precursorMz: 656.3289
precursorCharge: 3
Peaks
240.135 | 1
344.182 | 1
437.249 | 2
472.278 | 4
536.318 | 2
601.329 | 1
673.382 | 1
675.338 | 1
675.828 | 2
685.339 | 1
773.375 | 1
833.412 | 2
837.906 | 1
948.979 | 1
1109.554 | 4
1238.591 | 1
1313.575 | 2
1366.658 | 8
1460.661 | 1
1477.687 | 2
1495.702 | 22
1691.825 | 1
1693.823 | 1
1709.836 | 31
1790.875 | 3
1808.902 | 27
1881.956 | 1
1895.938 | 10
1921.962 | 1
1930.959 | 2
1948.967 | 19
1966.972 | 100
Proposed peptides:
- ASVK[hydroxyisobutyryl]EQEYLC[Carbamidomethyl]HVYVR, probability 90%
Formula: C87H135N23O27S
Error: +1.5 ppm
Cleavages seen: 11 of 14
Source protein: Synaptobrevin homolog YKT6 (Ykt6, Q9CQW1)
Location: 57-71
Precursor neutral mass: 1965.965 Da
Order not fixed by the main ion series: Y8-L9, Y13-R15
Peak assignments: {"b3-18": 240.135, "int K[hydroxyisobutyryl]E": 344.182, "y3": 437.249, "b4": 472.278, "y4": 536.318, "b5": 601.329, "y5": 673.382, "y6": 833.412, "y8": 1109.554, "y9": 1238.591, "y10": 1366.658, "y11-18": 1477.687, "y11": 1495.702, "y12-18": 1691.825, "y12": 1709.836, "y13-18": 1790.875, "y13": 1808.902, "y14": 1895.938, "prec": 1966.972}

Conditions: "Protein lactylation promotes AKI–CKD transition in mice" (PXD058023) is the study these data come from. The material is from Mus musculus. Conditions of this sample: material: kidney. Peptides were produced with trypsin as the protease. What were the spectra measured on? timsTOF Pro. Fragment peaks have been charge-reduced to 1+ wherever their charge could be determined.